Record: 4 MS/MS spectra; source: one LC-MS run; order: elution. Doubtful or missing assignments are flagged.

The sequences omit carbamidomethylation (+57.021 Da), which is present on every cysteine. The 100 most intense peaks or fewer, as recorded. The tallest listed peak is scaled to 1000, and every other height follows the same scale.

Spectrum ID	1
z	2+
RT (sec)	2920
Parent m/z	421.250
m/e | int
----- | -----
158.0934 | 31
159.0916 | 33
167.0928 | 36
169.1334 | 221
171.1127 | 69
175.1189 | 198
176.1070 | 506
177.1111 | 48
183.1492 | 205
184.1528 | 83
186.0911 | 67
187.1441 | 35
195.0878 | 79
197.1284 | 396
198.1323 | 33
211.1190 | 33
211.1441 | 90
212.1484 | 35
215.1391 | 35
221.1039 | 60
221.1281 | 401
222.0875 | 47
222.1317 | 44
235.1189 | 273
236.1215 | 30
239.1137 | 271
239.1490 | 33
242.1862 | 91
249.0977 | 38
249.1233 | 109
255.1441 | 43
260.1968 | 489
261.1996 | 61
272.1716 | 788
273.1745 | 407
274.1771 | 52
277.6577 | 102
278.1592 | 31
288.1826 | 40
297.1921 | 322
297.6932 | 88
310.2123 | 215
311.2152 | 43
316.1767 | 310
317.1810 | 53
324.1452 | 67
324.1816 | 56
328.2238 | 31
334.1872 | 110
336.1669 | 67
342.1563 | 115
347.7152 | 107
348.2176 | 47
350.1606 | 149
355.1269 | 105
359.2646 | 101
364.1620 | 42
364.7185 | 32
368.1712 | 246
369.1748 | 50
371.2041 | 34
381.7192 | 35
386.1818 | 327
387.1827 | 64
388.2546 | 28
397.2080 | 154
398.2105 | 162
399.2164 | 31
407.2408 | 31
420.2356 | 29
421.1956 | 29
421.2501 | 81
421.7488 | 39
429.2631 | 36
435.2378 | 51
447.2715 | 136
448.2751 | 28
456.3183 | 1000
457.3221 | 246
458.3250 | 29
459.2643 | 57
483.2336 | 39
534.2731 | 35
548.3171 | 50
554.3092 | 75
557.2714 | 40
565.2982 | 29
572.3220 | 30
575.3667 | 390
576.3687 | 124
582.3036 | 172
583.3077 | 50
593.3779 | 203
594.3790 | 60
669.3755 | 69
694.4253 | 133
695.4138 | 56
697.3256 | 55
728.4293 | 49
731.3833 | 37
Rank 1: FTHPVLK
Chance of being right: 99%
Could also be: none
Modified residues: none
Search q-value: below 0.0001
Protein match: Small ribosomal subunit protein uS17 (rpsQ, Q5LW49)
Measured neutral mass: 840.485 Da
Annotated peaks: y2 +LK (260.1968), y3 +V (359.2646), y4 +P (456.3183), y5 +H (593.3779), y5++ (297.1921), y6 +T (694.4253), y6++ (347.7152), b2 +FT (249.1233), b3 +H (386.1818), b4 +P (483.2336), b5 +V (582.3036), y2-H2O (242.1862), b3-H2O (368.1712), a2 (221.1281), a5 (554.3092), prec++ (421.2501), int(PVL) (310.2123), int(HPV) (334.1872), int(THP) (336.1669), int(THPV) (435.2378), int(HPVL) (447.2715), a2 isotope (222.1317), y2 isotope (261.1996), y5++ isotope (297.6932), int(PVL) isotope (311.2152), y6++ isotope (348.2176), b3-H2O isotope (369.1748), b3 isotope (387.1827), prec++ isotope (421.7488), int(HPVL) isotope (448.2751), y4 isotope (457.3221), y4 2nd isotope (458.3250), b5 isotope (583.3077), y5 isotope (594.3790)

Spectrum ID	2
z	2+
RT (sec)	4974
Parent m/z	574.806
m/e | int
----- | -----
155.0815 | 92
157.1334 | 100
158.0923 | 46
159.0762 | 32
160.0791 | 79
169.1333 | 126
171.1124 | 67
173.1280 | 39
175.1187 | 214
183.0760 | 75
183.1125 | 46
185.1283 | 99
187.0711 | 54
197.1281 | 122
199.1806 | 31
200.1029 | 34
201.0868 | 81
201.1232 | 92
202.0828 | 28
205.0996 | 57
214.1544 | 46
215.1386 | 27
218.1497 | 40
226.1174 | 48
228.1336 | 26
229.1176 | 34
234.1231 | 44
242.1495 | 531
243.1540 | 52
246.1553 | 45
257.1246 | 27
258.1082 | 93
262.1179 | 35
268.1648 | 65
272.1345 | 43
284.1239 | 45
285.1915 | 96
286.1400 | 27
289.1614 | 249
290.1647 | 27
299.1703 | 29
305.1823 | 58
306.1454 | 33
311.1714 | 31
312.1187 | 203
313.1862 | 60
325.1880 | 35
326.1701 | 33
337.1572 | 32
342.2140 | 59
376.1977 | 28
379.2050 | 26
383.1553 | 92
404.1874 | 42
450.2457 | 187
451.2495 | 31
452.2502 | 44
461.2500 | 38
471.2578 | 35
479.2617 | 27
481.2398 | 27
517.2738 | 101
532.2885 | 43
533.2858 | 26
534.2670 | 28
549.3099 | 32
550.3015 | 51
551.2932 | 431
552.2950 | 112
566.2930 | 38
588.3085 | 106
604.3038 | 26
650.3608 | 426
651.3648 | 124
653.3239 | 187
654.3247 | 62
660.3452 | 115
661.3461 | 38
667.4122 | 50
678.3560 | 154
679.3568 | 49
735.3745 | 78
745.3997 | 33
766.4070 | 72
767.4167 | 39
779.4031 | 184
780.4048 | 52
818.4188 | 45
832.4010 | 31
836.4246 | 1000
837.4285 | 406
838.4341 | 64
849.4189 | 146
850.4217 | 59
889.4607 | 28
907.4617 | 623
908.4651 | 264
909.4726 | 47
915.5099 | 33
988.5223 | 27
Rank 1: AGLAGEVTGFAR
Chance of being right: 99%
Could also be: none
Modified residues: none
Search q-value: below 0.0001
Protein match: prephenate dehydrogenase (SPO3176, Q5LNM7)
Measured neutral mass: 1147.597 Da
Annotated peaks: y1 +R (175.1187), y2 +A (246.1553), y4 +GF (450.2457), y5 +T (551.2932), y6 +V (650.3608), y7 +E (779.4031), y8 +G (836.4246), y9 +A (907.4617), b3 +AGL (242.1495), b4 +A (313.1862), y1-NH3 (158.0923), y3-NH3 (376.1977), y5-NH3 (534.2670), y8-H2O (818.4188), b6-H2O (481.2398), a3 (214.1544), a4 (285.1915), prec-NH3++ (566.2930), int(LA-CO) (157.1334), int(TG) (159.0762), int(GL) (171.1124), int(VT-CO) (173.1280), int(VT-H2O) (183.1125), int(LA) (185.1283), int(GE) (187.0711), int(VT) (201.1232), int(EV) (229.1176), int(AGE) (258.1082), int(GEV) (286.1400), int(GLAG) (299.1703), int(TGF) (306.1454), b3 isotope (243.1540), y4 isotope (451.2495), y5 isotope (552.2950), y6 isotope (651.3648), y7 isotope (780.4048), y8 isotope (837.4285), y8 2nd isotope (838.4341), y9 isotope (908.4651), y9 2nd isotope (909.4726)

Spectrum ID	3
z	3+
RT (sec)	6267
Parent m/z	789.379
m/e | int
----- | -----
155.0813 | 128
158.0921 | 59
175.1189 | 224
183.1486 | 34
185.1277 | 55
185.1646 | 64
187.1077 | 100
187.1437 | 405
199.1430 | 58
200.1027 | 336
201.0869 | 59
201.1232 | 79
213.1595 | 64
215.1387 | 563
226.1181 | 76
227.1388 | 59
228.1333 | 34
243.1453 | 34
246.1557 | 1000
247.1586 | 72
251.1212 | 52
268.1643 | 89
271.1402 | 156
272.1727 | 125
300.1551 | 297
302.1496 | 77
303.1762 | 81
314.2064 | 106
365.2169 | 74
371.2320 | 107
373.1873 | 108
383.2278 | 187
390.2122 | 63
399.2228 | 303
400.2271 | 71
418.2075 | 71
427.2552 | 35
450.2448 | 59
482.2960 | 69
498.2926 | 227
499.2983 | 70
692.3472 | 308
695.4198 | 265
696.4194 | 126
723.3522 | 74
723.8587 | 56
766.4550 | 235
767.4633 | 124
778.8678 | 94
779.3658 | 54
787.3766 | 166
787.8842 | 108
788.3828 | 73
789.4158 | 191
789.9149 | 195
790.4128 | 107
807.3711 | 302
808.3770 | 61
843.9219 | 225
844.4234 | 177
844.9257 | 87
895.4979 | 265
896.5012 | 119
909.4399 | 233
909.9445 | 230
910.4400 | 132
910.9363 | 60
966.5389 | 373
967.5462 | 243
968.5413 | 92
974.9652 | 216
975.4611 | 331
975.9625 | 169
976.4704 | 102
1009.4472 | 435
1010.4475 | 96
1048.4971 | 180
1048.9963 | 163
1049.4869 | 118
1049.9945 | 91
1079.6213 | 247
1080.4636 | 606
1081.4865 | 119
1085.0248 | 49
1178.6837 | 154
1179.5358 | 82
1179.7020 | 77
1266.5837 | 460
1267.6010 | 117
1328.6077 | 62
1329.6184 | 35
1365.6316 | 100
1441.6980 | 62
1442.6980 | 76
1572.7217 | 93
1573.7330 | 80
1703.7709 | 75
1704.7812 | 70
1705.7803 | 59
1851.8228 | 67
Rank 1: AGAAFMMIQNTGAEDDRLIDAR
Chance of being right: 99%
Could also be: none
Modified residues: none
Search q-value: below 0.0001
Protein match: Copper-binding protein (SPO0976, Q5LUS7)
Measured neutral mass: 2365.115 Da
Annotated peaks: y1 +R (175.1189), y2 +A (246.1557), y13++ (723.3522), y14++ +Q (787.3766), y15++ +I (843.9219), y16++ +M (909.4399), y17++ +M (974.9652), y18++ +F (1048.4971), b3 +AGA (200.1027), b4 +A (271.1402), b5 +F (418.2075), y1-NH3 (158.0921), y14-NH3++ (778.8678), a4 (243.1453), a5 (390.2122), int(IDA) (300.1551), int(MIQ) (373.1873), y2 isotope (247.1586), y13++ isotope (723.8587), y14-NH3++ isotope (779.3658), y14++ isotope (787.8842), y14++ 2nd isotope (788.3828), y15++ isotope (844.4234), y15++ 2nd isotope (844.9257), y16++ isotope (909.9445), y16++ 2nd isotope (910.4400), y16++ 3rd isotope (910.9363), y17++ isotope (975.4611), y17++ 2nd isotope (975.9625), y17++ 3rd isotope (976.4704), y18++ isotope (1048.9963)

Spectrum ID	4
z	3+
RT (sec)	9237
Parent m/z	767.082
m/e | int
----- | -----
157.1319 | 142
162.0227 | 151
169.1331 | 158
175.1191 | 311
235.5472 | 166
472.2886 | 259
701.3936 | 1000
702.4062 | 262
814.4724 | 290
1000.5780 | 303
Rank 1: DGPSAGIAMVTSIVSVLTQTPVR
Chance of being right: 60%
Could also be: other, probability 40%
Measured neutral mass: 2298.224 Da
Annotated peaks: y1 +R (175.1191), y4 +TPV (472.2886), y6 +TQ (701.3936), y7 +L (814.4724), y9 +SV (1000.5780)

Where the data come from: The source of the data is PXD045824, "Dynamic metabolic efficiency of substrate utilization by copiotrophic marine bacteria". The study covers Alteromonas macleodii and Ruegeria pomeroyi DSS-3. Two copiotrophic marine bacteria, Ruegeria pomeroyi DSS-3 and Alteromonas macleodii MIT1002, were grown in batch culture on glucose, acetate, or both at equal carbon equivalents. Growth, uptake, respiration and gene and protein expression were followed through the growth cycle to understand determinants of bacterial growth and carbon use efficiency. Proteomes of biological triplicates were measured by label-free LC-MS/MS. The sample: strain: DSS-3; material: cells; medium: acetate. Peptides were generated by digestion with trypsin. Instrument used: Orbitrap Fusion.